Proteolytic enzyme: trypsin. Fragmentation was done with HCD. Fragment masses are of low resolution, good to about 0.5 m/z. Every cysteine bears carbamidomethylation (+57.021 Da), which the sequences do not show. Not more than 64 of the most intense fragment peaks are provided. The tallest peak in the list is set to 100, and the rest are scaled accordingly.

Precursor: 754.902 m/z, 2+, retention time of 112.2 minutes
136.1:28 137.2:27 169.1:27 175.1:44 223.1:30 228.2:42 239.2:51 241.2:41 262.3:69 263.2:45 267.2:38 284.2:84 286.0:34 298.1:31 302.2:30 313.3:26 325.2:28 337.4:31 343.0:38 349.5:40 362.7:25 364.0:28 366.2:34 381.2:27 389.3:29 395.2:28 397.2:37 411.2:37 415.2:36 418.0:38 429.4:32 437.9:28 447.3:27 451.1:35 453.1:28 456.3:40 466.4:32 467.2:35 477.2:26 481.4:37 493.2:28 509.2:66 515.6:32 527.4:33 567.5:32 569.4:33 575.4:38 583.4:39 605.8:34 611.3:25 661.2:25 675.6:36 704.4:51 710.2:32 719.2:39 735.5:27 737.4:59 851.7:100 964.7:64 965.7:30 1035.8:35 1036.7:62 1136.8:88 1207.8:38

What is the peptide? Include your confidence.
- STLATALFEELSAR	99%

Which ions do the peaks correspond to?
175.1 y1; 575.4 y5; 704.4 y6; 851.7 y7; 964.7 y8; 1035.8 y9; 1136.8 y10; 1207.8 y11; 661.2 y12^2+; 302.2 b3; 228.2 y2-18; 456.3 b5-18; 527.4 b6-18; 965.7 y8 13C

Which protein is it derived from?
Adenylyl-sulfate kinase (cysC, P56861), residues 38 to 51.

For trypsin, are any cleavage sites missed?
None present.

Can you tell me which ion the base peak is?
The peak at m/z 851.7 is assigned to y7, which represents the last 7 residues (FEELSAR), charge 1+.

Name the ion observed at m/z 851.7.
The annotation at m/z 851.7 is y7, which stands for the last 7 residues (FEELSAR), charge 1+.